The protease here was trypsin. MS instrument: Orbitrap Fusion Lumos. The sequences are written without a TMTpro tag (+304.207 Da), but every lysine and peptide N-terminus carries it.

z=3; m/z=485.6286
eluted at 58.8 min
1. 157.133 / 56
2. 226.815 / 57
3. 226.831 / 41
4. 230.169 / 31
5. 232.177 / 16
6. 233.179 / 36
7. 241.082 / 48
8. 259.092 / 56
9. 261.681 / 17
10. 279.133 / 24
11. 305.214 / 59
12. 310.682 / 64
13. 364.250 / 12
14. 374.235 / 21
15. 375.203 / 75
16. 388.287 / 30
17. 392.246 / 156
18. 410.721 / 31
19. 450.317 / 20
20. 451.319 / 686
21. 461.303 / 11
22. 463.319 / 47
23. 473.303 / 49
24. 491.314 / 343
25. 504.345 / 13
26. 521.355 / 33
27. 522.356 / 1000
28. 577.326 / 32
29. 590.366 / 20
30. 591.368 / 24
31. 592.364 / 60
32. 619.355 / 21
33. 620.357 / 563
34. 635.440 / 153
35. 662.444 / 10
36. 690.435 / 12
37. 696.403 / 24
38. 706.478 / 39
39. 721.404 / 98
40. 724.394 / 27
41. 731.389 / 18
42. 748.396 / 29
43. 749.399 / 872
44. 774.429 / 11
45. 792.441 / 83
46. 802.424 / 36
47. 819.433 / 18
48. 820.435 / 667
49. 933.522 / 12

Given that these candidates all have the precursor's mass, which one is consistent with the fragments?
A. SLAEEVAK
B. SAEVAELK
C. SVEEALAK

SVEEALAK, choice C. Count the b and y ions that match: 5 for A, 2 for B and 11 for C.

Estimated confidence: 99%
Marked peaks:
* 522.356 = y2
* 749.399 = b4
* 451.319 = y1
* 820.435 = b5
* 620.357 = b3
* 491.314 = b2
* 392.246 = b1
* 635.440 = y3
* 721.404 = a4
* 792.441 = a5
* 592.364 = a3
* 305.214 = cleaved tag
* 259.092 = int EE
* 473.303 = b2-18
* 241.082 = int EE-18
* 463.319 = a2
* 706.478 = y4
* 802.424 = b5-18
* 731.389 = b4-18
* 261.681 = y2(2+)
* 504.345 = y2-18
* 364.250 = a1
* 933.522 = b6